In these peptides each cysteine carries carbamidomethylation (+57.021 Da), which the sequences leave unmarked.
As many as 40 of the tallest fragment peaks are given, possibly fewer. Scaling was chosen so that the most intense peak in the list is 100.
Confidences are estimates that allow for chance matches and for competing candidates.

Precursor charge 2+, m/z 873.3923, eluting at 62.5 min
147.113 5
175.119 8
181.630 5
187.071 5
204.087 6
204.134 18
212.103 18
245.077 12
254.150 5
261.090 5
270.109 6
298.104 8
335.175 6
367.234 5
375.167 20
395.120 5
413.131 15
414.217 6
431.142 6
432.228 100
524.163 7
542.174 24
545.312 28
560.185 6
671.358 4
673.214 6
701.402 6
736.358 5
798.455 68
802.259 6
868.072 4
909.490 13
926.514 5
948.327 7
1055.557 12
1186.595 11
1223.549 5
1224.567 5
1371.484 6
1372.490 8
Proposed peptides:
#1 EGEDEMEQPGVLPMGK | 99%
Error: +3.0 ppm
Cleavages seen: 12 of 15
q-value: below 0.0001
Residues whose order the peaks leave open: E1-G2, E3-D4, G10-V11
Marked peaks:
  147.113 y1
  204.134 y2
  335.175 y3
  432.228 y4
  545.312 y5
  701.402 y7
  798.455 y8
  926.514 y9
  1055.557 y10
  1186.595 y11
  187.071 b2
  431.142 b4
  560.185 b5
  948.327 b8
  414.217 y4-H2O
  909.490 y9-NH3
  298.104 b3-H2O
  413.131 b4-H2O
  542.174 b5-H2O
  673.214 b6-H2O
  802.259 b7-H2O
  245.077 internal ED
  254.150 internal PGV
  261.090 internal EM
  367.234 internal PGVL

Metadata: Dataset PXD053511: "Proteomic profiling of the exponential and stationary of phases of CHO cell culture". organism=Cricetulus griseus. The sample: strain: CHO-K1GS (non-antibody producing); material: cell pellet; medium: CD FortiCHO with 4 mM L-glutamine; treatment: cycloheximide before harvest; dose: 100 µg/ml for 5 min; time: 96 h (exponential phase). Protein digestion was performed with trypsin. Acquisition: HCD on Orbitrap Eclipse.